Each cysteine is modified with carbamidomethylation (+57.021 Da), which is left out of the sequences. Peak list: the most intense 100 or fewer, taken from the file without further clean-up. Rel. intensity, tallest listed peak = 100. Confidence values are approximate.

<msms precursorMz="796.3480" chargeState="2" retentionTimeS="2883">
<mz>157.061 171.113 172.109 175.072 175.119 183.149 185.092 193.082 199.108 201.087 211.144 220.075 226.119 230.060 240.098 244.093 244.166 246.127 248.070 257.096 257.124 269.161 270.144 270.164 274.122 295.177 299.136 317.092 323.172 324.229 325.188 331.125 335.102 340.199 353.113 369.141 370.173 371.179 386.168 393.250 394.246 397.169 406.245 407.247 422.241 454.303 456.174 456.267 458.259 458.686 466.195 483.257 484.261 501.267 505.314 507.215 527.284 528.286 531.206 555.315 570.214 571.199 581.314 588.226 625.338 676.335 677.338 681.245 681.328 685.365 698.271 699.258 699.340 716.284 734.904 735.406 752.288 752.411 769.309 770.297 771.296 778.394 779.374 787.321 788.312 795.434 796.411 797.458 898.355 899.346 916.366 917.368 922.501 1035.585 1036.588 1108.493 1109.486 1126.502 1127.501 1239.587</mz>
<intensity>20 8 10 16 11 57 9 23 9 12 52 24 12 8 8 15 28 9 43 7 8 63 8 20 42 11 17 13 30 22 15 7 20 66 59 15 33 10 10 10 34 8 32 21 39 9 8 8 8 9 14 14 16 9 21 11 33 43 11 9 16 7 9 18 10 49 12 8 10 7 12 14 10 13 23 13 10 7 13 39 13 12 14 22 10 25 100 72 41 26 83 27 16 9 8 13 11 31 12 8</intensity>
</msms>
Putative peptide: QGAESDQAEPIICSS
ID confidence: 99%
Precursor mass error: -1.1 ppm | Matched intensity: 34% | Backbone bonds with an ion: 9 of 14 | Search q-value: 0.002 | Species: Homo sapiens | Peptide ends: one end was not made by the enzyme | Order not fixed by the main ion series: Q1-A3, S5-D6, P10-I11
Ion assignments:
m/z 175.072: y2-H2O
m/z 193.082: y2
m/z 240.098: b3-NH3
m/z 257.124: b3
m/z 324.229: int PII
m/z 331.125: int SDQ
m/z 335.102: y3-H2O
m/z 353.113: y3
m/z 369.141: b4-NH3
m/z 386.168: b4
m/z 456.174: b5-NH3
m/z 466.195: y4
m/z 484.261: int PIIC
m/z 570.214: b6-H2O
m/z 571.199: b6-NH3
m/z 588.226: b6
m/z 676.335: y6
m/z 677.338: y6 13C
m/z 698.271: b7-H2O
m/z 699.258: b7-NH3
m/z 716.284: b7
m/z 769.309: b8-H2O
m/z 770.297: b8-NH3
m/z 771.296: b8-NH3 13C
m/z 787.321: b8
m/z 898.355: b9-H2O
m/z 899.346: b9-NH3
m/z 916.366: b9
m/z 917.368: b9 13C
m/z 1108.493: b11-H2O
m/z 1126.502: b11
m/z 1127.501: b11 13C
m/z 1239.587: b12

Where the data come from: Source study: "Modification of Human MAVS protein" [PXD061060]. Sample source (organism): Homo sapiens. Sample details: strain: HEK293; material: immunoprecipitated MAVS protein gel band; genotype: MAVS overexpression (plasmid transfection); time: 24 h after transfection; extract: MAVS immunoprecipitation, in-gel trypsin digest. Proteins were cut into peptides with trypsin. Setup: Orbitrap Exploris 480, HCD.